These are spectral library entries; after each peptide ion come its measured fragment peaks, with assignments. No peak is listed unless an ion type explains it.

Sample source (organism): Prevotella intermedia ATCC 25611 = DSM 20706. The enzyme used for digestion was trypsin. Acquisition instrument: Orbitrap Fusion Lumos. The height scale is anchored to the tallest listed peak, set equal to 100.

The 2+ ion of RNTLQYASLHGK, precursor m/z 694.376
m/z: 110.071 h: 58 assignment: imm(H)
m/z: 129.102 h: 4 assignment: y1-H2O
m/z: 136.076 h: 4 assignment: imm(Y)
m/z: 147.113 h: 2 assignment: y1
m/z: 167.093 h: 1 assignment: int HG-CO
m/z: 186.124 h: 4 assignment: y2-H2O
m/z: 187.108 h: 1 assignment: y2-NH3
m/z: 195.088 h: 10 assignment: int HG
m/z: 204.134 h: 28 assignment: y2
m/z: 223.155 h: 2 assignment: int LH-CO
m/z: 251.150 h: 3 assignment: int LH
m/z: 271.151 h: 1 assignment: b2
m/z: 308.172 h: 1 assignment: int LHG
m/z: 323.183 h: 8 assignment: y3-H2O
m/z: 338.183 h: 2 assignment: int SLH
m/z: 341.194 h: 51 assignment: y3
m/z: 372.199 h: 2 assignment: b3
m/z: 388.706 h: 4 assignment: b6++
m/z: 424.225 h: 5 assignment: b7++
m/z: 454.278 h: 7 assignment: y4
m/z: 458.736 h: 7 assignment: b8-H2O++
m/z: 467.741 h: 4 assignment: b8++
m/z: 485.283 h: 4 assignment: b4
m/z: 515.279 h: 2 assignment: b9-H2O++
m/z: 541.309 h: 8 assignment: y5
m/z: 583.807 h: 2 assignment: b10-H2O++
m/z: 584.302 h: 3 assignment: b10-NH3++
m/z: 585.347 h: 2 assignment: a5
m/z: 592.813 h: 27 assignment: b10++
m/z: 596.316 h: 1 assignment: b5-NH3
m/z: 607.325 h: 3 assignment: y11-H2O++
m/z: 612.345 h: 4 assignment: y6
m/z: 612.815 h: 3 assignment: b11-NH3++
m/z: 613.342 h: 13 assignment: b5
m/z: 621.323 h: 24 assignment: b11++
m/z: 685.370 h: 35 assignment: precursor-H2O++
m/z: 685.867 h: 40 assignment: precursor-NH3++
m/z: 748.411 h: 3 assignment: a6
m/z: 759.378 h: 1 assignment: b6-NH3
m/z: 775.410 h: 6 assignment: y7
m/z: 776.406 h: 10 assignment: b6
m/z: 819.448 h: 6 assignment: a7
m/z: 847.442 h: 13 assignment: b7
m/z: 886.446 h: 1 assignment: y8-NH3
m/z: 903.468 h: 2 assignment: y8
m/z: 906.479 h: 5 assignment: a8
m/z: 916.464 h: 13 assignment: b8-H2O
m/z: 934.474 h: 28 assignment: b8
m/z: 1016.555 h: 1 assignment: y9
m/z: 1019.562 h: 57 assignment: a9
m/z: 1029.545 h: 3 assignment: b9-H2O
m/z: 1030.534 h: 6 assignment: b9-NH3
m/z: 1047.558 h: 100 assignment: b9
m/z: 1117.597 h: 2 assignment: y10
m/z: 1156.621 h: 6 assignment: a10
m/z: 1167.589 h: 2 assignment: b10-NH3
m/z: 1184.616 h: 21 assignment: b10
m/z: 1231.642 h: 3 assignment: y11
Chance of being right: 99%